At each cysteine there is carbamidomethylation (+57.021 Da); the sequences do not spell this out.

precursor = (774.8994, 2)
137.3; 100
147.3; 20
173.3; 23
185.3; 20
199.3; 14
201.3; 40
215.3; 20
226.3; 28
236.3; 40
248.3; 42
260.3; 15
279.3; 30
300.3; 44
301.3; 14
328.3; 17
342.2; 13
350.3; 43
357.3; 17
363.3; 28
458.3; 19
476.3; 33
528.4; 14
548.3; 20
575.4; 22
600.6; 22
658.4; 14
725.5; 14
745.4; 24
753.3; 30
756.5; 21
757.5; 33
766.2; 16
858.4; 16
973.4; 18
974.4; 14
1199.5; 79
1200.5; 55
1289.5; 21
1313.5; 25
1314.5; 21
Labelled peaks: 226.3 y2 +AK(+8), 357.3 y3 +M, 458.3 y4 +T, 658.4 y6 +AE, 745.4 y7 +S, 858.4 y8 +L, 973.4 y9 +D, 1199.5 y11 +PE, 600.6 y11^2, 1313.5 y12 +N, 725.5 y13^2 +K(+8), 236.3 b2 +VK(+8), 350.3 b3 +N, 137.3 y1-H2O, 548.3 a5, 766.2 parent-H2O^2, 974.4 y9 isotope, 1200.5 y11 isotope, 1314.5 y12 isotope
Assignment: VK(+8)NPEDLSAETMAK(+8)
Confidence in the match: very strong
Close rivals: none
PTMs: a heavy SILAC label on K2 and a heavy SILAC label on K14; Monoisotopic mass: 1547.7836 Da; Mass error: +0.4 ppm; Matched intensity: 53%; Source protein: Protein phosphatase methylesterase 1 (PPME1, Q9Y570); Location: 120-133; Protein's organism: Homo sapiens; Observed mass: 1547.784 Da; Stretches of unproven order: P4-E5, A9-E10, A13-K14

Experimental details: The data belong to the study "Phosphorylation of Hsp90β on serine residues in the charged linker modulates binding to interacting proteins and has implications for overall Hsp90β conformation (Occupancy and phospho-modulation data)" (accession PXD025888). Species: Homo sapiens. Spectra from Orbitrap Fusion. Low-resolution MS/MS; allow 0.5 m/z on fragment masses.